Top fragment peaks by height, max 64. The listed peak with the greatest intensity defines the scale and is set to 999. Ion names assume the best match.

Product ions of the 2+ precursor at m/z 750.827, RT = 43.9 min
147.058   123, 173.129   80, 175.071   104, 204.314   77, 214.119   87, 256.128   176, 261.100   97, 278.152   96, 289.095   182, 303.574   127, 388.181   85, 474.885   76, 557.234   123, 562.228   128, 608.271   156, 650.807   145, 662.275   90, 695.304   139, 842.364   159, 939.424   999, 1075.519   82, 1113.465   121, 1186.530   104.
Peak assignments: y2 +MK (278.15) | y5 +SQD (608.27) | y6 +S (695.30) | y7 +F (842.36) | y8 +P (939.42) | y9 +C[+71.0371] (1113.47) | y9(2+) (557.23) | b2 +SS (175.07) | b4 +VN (388.18) | b5 +C[+71.0371] (562.23) | b3-H2O (256.13) | internal VN (214.12) | internal NC[+71.0371]-CO (261.10) | internal NC[+71.0371] (289.10) | internal PFSSQD (662.28)
Suggested sequence: SSVNC[+71.0371]PFSSQDMK
Confidence: 99%
Theoretical neutral mass: 1499.6385 Da; Matched intensity: 77%; Backbone bonds with an ion: 7 of 12; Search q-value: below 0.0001; Protein: ATP-dependent RNA helicase A (DHX9, Q28141); Residues: 1022-1034; Precursor neutral mass: 1499.639 Da; Order not shown by the fragments: V3-N4, S9-D11, M12-K13

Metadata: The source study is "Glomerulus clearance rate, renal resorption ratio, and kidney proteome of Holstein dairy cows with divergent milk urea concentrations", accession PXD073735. Organism: Bos taurus. Conditions of this sample: strain: German Holstein; material: kidney cortex and medulla; medium: total mixed ration, 15% crude protein. Enzymatic digestion was performed using trypsin. Instrument: Q Exactive HF.